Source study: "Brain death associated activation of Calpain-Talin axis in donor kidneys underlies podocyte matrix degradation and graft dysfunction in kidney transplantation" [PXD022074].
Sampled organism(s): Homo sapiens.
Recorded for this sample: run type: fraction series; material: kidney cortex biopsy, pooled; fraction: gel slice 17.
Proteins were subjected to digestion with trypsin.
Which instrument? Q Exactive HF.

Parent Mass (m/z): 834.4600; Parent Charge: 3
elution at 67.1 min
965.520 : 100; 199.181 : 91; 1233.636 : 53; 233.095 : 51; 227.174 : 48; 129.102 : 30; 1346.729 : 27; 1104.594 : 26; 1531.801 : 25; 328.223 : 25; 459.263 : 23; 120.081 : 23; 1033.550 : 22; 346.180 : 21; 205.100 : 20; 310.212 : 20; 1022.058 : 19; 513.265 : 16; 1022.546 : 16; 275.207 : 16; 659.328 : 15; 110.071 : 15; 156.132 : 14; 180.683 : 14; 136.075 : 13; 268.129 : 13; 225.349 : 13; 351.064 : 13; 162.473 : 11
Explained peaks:
275.207: y2 +KK
1033.550: y10
1104.594: y11 +A
1233.636: y12 +E
1346.729: y13 +I
1531.801: y15 +NA
965.520: y19++
1022.058: y20++ +L
227.174: b2 +II
328.223: b3 +T
459.263: b4 +M
129.102: y1-H2O
310.212: b3-H2O
199.181: a2
205.100: int(TM-CO)
233.095: int(TM)
268.129: int(N(-nh3)GI)
346.180: int(ITM)
513.265: int(PTSIN)
136.075: imm. Y
Match: IITMLPTSINAIEAYSGAN(-nh3)GILKK
Assignment confidence: 35%
Close rivals: something else [65%]
Neutral mass: 2500.358 Da